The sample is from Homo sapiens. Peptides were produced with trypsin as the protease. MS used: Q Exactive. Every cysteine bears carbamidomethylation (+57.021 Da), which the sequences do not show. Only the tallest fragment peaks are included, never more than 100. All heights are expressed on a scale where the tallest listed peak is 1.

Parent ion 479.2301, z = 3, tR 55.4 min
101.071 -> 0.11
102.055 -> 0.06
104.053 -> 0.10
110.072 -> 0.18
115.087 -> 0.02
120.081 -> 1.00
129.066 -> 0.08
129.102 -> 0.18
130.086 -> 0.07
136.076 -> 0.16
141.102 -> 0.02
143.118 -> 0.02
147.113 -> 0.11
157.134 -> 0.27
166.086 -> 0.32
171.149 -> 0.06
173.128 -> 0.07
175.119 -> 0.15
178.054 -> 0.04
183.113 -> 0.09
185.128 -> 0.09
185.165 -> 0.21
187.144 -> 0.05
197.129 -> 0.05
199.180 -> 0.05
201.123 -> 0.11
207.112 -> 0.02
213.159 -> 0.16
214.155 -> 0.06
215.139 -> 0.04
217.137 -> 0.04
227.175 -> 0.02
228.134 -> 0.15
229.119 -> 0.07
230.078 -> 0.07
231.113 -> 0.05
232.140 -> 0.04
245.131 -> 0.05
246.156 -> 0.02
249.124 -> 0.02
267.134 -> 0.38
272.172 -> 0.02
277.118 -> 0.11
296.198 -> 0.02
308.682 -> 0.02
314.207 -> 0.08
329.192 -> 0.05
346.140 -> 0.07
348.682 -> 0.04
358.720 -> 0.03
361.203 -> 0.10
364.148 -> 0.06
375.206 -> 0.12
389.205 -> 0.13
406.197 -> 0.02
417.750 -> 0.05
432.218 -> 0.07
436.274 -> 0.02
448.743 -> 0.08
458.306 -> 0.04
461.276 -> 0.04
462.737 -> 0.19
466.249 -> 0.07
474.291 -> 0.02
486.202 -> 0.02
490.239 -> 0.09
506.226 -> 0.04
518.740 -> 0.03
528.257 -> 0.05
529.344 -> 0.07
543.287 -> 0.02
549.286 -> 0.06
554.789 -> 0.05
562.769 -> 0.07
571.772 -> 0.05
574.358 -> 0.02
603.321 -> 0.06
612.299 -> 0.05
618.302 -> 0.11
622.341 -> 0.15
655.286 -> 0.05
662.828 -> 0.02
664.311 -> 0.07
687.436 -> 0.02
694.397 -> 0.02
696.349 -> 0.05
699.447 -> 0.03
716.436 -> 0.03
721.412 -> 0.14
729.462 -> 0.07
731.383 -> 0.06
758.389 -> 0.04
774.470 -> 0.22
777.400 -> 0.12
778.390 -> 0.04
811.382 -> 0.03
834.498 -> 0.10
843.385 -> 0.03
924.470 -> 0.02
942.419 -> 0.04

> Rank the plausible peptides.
{"LDSARPHFMSQF": "99%"}

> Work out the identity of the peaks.
imm(Q)	101.071
imm(M)	104.053
imm(H)	110.072
imm(F)	120.081
y1	166.086
a2	201.123
b2	229.119
y2-NH3	277.118
y3-NH3	364.148
b7++	389.205
b8++	462.737
b9++	528.257
b5	543.287
b10-H2O++	562.769
b10++	571.772
b7	777.400
b8	924.470